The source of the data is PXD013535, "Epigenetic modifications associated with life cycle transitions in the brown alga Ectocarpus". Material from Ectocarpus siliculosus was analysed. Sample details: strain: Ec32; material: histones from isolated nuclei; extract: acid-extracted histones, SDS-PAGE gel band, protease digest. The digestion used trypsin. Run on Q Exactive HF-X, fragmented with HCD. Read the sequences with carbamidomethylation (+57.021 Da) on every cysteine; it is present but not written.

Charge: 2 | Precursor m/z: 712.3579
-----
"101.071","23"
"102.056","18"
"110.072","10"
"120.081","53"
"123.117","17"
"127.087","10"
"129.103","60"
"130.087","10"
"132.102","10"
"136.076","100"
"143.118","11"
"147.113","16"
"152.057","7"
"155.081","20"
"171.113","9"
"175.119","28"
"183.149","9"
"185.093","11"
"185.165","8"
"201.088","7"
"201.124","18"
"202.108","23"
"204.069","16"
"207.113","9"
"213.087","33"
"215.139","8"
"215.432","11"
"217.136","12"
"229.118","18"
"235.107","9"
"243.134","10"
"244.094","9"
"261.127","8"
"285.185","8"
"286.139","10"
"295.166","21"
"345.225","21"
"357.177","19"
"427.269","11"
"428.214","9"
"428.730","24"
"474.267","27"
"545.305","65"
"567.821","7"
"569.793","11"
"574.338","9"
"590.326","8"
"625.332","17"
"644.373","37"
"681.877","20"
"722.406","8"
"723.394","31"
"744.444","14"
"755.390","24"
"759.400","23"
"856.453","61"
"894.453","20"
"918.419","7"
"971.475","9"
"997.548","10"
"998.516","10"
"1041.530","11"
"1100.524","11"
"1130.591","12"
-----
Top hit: IDGPFGDYEALVK [90%]
Mods: none; Calculated monoisotopic mass: 1422.7031 Da; Mass error: -1.3 ppm; Intensity explained: 29%; Cleavages seen: 6 of 12; Taxon: Ectocarpus siliculosus; Observed mass: 1422.701 Da; Specificity: one end was not made by the enzyme; Order not fixed by the main ion series: I1-D2, G6-D7, Y8-V12
Ions assigned: 147.113: y1 | 722.406: y6 | 894.453: y8 | 1041.530: y9 | 569.793: y10(2+) | 229.118: b2 | 286.139: b3 | 129.103: y1-18 | 130.087: y1-17 | 201.124: a2 | 102.056: Imm-E | 120.081: Imm-F | 136.076: Imm-Y